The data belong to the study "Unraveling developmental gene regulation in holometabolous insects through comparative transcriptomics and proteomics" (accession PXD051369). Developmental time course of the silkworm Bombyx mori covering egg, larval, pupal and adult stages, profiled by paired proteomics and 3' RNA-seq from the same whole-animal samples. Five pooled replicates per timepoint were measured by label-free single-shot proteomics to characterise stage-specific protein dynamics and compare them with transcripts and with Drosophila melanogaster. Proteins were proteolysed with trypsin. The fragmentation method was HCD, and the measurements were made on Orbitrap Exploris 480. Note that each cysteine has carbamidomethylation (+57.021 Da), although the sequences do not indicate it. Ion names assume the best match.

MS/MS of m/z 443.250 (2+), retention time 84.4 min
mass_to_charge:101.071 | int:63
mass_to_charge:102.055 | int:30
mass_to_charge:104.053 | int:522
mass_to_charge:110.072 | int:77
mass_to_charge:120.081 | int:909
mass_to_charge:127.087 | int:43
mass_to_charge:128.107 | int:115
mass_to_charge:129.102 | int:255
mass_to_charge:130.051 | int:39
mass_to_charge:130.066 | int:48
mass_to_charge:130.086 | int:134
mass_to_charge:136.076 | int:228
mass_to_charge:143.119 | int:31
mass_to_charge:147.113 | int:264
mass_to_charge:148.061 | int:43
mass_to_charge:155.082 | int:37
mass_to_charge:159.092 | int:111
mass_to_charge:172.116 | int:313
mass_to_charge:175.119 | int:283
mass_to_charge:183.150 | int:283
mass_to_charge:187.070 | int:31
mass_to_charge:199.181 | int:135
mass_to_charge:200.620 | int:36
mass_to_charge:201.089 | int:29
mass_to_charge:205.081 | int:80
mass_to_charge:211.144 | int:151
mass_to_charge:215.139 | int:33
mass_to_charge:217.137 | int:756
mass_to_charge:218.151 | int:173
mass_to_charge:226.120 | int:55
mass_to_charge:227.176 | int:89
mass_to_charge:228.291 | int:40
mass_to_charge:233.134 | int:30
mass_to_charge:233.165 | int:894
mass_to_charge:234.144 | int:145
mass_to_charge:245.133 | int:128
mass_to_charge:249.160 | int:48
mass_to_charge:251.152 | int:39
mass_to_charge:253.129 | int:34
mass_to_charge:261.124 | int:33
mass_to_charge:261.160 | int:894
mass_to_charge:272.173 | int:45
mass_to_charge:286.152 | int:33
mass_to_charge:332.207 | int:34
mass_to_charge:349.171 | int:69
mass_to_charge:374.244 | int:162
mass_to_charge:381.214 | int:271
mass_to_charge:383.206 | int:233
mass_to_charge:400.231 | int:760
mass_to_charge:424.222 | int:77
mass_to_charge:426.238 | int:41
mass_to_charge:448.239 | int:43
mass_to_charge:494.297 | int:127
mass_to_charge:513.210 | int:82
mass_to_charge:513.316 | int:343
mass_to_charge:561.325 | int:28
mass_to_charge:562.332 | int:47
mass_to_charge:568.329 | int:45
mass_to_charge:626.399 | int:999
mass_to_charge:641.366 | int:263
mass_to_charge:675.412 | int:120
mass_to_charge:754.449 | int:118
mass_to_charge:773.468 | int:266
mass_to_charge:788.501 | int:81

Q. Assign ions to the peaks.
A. 147.113 y1, 218.151 y2, 381.214 y3, 494.297 y4, 641.366 y5, 754.449 y6, 245.133 b2, 129.102 y1-H2O, 130.086 y1-NH3, 217.137 a2, 374.244 LFL internal, 424.222 FLY internal, 104.053 immonium M, 120.081 immonium F, 136.076 immonium Y

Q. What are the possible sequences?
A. {"MLFLYAK": "confident"}

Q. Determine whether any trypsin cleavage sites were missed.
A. It has none.

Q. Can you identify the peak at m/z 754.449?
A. The peak at m/z 754.449 comes from y6, that is, the last 6 residues (LFLYAK), charge 1+.